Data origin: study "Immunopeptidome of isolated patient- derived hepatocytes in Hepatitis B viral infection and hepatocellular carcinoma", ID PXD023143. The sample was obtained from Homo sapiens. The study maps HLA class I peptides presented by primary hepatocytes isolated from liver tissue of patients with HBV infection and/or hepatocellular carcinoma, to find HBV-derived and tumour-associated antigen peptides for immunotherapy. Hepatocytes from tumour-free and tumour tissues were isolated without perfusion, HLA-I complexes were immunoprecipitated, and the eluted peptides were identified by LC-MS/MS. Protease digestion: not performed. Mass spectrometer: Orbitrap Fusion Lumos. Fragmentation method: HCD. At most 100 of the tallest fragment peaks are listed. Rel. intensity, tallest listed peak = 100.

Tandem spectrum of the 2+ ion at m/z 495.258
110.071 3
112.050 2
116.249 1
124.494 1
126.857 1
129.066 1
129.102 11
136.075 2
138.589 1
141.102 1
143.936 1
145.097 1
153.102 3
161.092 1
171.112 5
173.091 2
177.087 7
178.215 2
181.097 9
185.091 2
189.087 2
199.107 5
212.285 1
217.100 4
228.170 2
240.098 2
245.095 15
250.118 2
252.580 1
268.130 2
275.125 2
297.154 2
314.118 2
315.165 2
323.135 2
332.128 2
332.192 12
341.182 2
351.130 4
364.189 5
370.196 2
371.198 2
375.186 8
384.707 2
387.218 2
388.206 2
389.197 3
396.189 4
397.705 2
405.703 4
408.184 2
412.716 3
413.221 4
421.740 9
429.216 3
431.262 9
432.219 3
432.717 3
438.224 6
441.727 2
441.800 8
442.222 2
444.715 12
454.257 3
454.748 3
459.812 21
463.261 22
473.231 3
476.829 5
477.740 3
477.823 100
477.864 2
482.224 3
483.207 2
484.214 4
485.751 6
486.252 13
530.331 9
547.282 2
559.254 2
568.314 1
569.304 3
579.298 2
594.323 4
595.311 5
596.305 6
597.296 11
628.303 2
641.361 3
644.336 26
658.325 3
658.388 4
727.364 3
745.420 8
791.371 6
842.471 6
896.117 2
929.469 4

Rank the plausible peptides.
- M(+15.99)PSQVVKGGA [0.99]

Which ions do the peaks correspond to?
129.066 y_2-H2O
181.097 b_2-CH4SO
217.100 a_2
245.095 b_2
268.130 b_3-CH4SO
314.118 b_3-H2O
315.165 y_4-NH3
332.128 b_3
332.192 y_4
384.707 b_7-H2O^2
396.189 b_4-CH4SO
413.221 b_8-H2O^2
421.740 y_9^2
431.262 y_5
441.727 b_9-H2O^2
442.222 b_9-NH3^2
463.261 precursor-CH4SO^2
486.252 precursor-H2O^2
530.331 y_6
559.254 b_5
594.323 b_6-CH4SO
641.361 y_7-NH3
658.325 b_6
658.388 y_7
745.420 y_8
842.471 y_9

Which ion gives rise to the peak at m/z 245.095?
m/z 245.095 = b_2; the first 2 residues (MP), charge 1+.

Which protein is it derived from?
EH domain-containing protein 1 (EHD1, Q9H4M9), residues 404 to 413.

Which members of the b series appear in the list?
b2, b3, b5 and b6.

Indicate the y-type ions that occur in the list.
y4, y5, y6, y7, y8 and y9.